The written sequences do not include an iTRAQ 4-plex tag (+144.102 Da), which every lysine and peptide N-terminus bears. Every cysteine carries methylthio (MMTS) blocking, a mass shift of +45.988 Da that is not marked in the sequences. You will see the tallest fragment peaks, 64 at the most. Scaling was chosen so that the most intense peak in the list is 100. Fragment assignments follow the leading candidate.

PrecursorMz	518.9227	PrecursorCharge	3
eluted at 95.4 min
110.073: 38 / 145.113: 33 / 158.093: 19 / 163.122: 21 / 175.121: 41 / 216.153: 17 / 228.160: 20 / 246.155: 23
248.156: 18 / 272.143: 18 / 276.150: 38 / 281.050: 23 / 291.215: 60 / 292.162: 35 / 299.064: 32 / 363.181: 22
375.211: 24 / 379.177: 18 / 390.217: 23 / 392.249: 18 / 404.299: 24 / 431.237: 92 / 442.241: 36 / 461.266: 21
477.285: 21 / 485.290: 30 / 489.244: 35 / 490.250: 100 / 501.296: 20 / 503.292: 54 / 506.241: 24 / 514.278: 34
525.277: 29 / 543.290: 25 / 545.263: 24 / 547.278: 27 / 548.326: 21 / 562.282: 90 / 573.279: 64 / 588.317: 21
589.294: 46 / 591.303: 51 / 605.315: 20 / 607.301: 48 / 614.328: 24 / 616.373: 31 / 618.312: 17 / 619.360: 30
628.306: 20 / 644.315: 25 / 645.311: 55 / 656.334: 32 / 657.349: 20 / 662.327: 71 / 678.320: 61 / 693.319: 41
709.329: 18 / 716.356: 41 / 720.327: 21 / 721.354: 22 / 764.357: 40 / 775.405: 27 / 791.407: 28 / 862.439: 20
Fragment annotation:
* 490.250 = b3
* 431.237 = y4
* 562.282 = y5
* 662.327 = b5
* 573.279 = b4-H2O
* 645.311 = y6-CH4SO
* 591.303 = b4
* 175.121 = y1
* 716.356 = y7-CH4SO
* 276.150 = b1
* 775.405 = b6
* 644.315 = b5-H2O
* 246.155 = y2
* 158.093 = y1-NH3
* 248.156 = a1
Leading candidate: MVDTALAM(+15.99)MGQAR (confidence 60%); M(+15.99)VDTALAMMGQAR (confidence 35%)
The doubt is over which residue is modified.
Neutral mass: 1553.746 Da

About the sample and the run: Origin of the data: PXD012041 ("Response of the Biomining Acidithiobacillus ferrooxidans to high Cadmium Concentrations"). Sample organism: Acidithiobacillus ferrooxidans ATCC 53993. The sample: strain: ATCC 53993; material: cells; itraq mix: control (114), adapted to 100 mM CdSO4 (115), 60 min shock in 75 mM CdSO4 (116). Digestion: trypsin. Measurements were performed with TripleTOF 5600 as the instrument.